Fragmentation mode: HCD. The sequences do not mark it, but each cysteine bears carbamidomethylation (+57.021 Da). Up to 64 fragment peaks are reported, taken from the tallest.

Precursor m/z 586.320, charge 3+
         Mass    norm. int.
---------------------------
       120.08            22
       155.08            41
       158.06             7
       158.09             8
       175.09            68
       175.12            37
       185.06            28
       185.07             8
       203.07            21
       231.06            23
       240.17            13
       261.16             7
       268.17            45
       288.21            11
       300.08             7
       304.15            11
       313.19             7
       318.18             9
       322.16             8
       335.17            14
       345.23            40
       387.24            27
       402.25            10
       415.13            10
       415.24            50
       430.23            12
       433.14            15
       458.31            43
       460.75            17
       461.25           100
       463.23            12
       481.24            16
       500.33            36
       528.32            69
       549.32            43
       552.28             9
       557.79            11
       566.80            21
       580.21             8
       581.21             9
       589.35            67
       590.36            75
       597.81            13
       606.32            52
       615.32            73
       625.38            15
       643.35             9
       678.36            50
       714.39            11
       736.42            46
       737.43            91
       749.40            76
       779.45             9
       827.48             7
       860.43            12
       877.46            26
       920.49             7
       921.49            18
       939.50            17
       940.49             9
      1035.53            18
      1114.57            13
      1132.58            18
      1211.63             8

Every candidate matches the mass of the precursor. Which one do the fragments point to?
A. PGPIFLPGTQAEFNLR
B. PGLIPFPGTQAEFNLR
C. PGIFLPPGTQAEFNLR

Choice C, PGIFLPPGTQAEFNLR. The b and y ion matches total 13 for A, 14 for B and 17 for C.

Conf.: 0.99
Annotation: 120.08 is imm. F; 155.08 is b(2); 158.09 is y(1)-NH3; 175.12 is y(1); 240.17 is a(3); 261.16 is int(IF); 268.17 is b(3); 288.21 is y(2); 318.18 is int(GIF); 387.24 is a(4); 402.25 is y(3); 415.24 is b(4); 430.23 is y(7)-H2O(2+); 481.24 is y(8)-NH3(2+); 500.33 is a(5); 528.32 is b(5); 549.32 is y(4); 552.28 is int(PPGTQA); 557.79 is y(10)-H2O(2+); 566.80 is y(10)(2+); 606.32 is y(11)-H2O(2+); 615.32 is y(11)(2+); 625.38 is b(6); 678.36 is y(5); 749.40 is y(6); 779.45 is b(8); 860.43 is y(7)-NH3; 877.46 is y(7); 1035.53 is y(9); 1114.57 is y(10)-H2O; 1132.58 is y(10); 1211.63 is y(11)-H2O